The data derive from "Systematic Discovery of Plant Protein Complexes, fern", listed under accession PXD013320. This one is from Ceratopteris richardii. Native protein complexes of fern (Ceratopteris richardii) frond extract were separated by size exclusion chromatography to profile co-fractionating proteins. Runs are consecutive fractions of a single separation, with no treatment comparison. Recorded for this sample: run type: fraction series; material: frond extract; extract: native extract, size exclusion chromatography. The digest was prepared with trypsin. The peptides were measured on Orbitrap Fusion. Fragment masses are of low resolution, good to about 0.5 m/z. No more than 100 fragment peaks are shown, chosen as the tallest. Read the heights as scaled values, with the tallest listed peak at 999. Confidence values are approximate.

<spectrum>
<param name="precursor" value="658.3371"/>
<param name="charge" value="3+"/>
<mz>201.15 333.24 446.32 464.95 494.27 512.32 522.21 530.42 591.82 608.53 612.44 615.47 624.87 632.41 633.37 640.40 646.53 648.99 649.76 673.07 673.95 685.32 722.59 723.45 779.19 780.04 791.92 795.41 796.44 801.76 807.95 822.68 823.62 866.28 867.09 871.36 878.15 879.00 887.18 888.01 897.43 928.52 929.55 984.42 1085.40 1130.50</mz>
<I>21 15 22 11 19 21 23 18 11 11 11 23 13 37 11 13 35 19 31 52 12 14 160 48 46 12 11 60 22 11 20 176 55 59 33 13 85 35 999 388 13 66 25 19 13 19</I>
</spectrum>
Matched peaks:
615.47	y11++
722.59	y13++
779.19	y14++
822.68	y15++
887.18	y16++
201.15	b2+
878.15	y16-H2O++
512.32	b5-H2O+
Ranking:
* TVESLVDFVNQEAGTHVK (strong)
Modifications: none; Formula: C86H137N23O30; Matched intensity: 54%; Bond coverage: 5 of 17; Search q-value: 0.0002; Source protein: protein disulfide-isomerase (KP509_12G069100, A0A8T2TLX0); Species: Ceratopteris richardii; Measured neutral mass: 1971.989 Da; Order not fixed by the main ion series: T1-V2, V6-D7, F8-K18